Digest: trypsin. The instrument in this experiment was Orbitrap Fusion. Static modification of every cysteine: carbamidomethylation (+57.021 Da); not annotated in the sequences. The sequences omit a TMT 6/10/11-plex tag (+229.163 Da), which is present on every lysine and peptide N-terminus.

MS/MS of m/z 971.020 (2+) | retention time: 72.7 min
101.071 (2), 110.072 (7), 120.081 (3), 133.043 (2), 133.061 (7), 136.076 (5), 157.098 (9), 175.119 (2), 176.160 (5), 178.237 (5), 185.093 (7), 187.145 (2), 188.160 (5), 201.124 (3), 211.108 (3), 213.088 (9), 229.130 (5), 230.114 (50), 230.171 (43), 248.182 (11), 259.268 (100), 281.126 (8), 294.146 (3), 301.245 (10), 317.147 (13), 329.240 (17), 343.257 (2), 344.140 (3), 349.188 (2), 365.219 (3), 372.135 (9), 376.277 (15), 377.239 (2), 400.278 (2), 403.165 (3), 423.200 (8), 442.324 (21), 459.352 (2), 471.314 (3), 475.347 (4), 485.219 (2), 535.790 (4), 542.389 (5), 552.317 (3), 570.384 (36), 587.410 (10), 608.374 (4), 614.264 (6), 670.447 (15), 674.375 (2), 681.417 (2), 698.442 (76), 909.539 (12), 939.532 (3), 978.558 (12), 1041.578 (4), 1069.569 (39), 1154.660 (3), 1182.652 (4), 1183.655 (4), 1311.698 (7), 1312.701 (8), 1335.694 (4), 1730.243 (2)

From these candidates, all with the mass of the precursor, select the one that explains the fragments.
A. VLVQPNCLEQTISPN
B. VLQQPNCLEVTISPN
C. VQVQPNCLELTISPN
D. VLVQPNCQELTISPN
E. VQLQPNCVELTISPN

Pick B, VLQQPNCLEVTISPN.

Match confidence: very high, 99%
Ion assignments: 698.44 -> b4, 230.11 -> y2, 230.17 -> tag ion, 1069.57 -> b7, 570.38 -> b3, 442.32 -> b2, 329.24 -> b1, 670.45 -> a4, 317.15 -> y3, 909.54 -> b6, 301.25 -> a1, 213.09 -> y2-NH3, 372.14 -> internal-PNC, 157.10 -> internal-SP-CO, 1312.70 -> b9 isotope, 133.06 -> y1, 185.09 -> internal-SP, 1311.70 -> b9, 614.26 -> internal-PNCLE, 542.39 -> a3, 1041.58 -> a7, 1183.66 -> b8 isotope, 1182.65 -> b8, 1154.66 -> a8, 201.12 -> internal-VT, 403.17 -> internal-CLE, 485.22 -> internal-PNCL, 133.04 -> immonium C(cam), 101.07 -> immonium Q, 681.42 -> b4-NH3